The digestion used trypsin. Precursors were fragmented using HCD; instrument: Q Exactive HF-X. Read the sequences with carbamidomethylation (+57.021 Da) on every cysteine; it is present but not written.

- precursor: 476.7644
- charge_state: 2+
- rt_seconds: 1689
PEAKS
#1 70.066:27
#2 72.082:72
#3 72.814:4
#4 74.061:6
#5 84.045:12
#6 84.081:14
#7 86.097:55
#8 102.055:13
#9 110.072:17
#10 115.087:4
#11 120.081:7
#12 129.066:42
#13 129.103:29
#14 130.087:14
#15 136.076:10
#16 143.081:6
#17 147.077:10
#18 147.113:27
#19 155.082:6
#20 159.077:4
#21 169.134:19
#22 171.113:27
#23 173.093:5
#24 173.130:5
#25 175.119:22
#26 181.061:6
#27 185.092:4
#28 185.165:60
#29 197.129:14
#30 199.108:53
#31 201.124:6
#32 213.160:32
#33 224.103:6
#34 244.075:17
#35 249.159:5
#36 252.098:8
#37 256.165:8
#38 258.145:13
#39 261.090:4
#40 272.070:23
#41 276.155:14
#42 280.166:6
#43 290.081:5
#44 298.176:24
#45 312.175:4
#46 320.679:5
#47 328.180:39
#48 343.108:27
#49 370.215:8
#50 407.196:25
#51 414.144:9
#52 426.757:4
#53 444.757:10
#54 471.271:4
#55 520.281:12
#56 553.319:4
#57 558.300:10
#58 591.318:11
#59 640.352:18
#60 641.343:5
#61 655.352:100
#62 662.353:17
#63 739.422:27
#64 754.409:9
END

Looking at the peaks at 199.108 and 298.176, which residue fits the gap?
They sit 99.068 apart, and that matches valine (V) (residue mass 99.068).

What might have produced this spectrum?
TPVPSAAGPR (very high, 99%)

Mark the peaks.
70.066 imm P, 72.082 imm V, 74.061 a(1), 171.113 a(2), 175.119 y(1), 199.108 b(2), 280.166 b(3)-H2O, 298.176 b(3), 328.180 y(7)++, 471.271 y(5), 558.300 y(6), 655.352 y(7)
Likely also present: ECAAIMEK, 2+, precursor 476.22. Ions: 147.113 y(1), 276.155 y(2), 290.081 b(2), 407.196 y(3), 520.281 y(4), 591.318 y(5), 662.353 y(6)